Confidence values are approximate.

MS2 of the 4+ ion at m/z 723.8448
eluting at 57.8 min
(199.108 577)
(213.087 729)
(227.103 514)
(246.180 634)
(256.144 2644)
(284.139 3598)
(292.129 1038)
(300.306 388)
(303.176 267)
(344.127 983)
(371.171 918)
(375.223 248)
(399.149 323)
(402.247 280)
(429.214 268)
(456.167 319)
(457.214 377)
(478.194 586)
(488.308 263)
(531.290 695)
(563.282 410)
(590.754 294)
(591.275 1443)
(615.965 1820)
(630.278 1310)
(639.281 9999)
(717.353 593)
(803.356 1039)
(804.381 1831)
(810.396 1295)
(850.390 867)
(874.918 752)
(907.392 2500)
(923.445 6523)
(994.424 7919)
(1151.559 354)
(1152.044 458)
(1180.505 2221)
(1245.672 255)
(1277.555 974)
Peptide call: YQADIPDMLPEGDSDEREQSKLEVK
P(correct): 90%
Chemical formula: C122H194N32O47S; Error: +0.2 ppm; Explained intensity: 31%; Bonds covered: 11 of 24; Organism: Mus musculus
Assignments: 923.445 = y16++ | 615.965 = y16+++ | 591.275 = b5+ | 810.396 = y14++ | 803.356 = b7+ | 292.129 = b2+ | 344.127 = int(PDM) | 874.918 = y15++ | 246.180 = y2+ | 478.194 = b4+ | 563.282 = a5+ | 457.214 = int(IPDM) | 399.149 = int(PEGD) | 488.308 = y4+ | 1245.672 = y10+ | 375.223 = y3+

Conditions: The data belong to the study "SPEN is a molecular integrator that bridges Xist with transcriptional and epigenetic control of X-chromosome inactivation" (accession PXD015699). Sample organism: Mus musculus. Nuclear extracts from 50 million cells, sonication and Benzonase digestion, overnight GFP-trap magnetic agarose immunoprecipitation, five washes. Sample details: material: nuclear extract; extract: GFP-trap immunoprecipitate. The proteins underwent trypsin digestion. Setup: Q Exactive HF-X, HCD.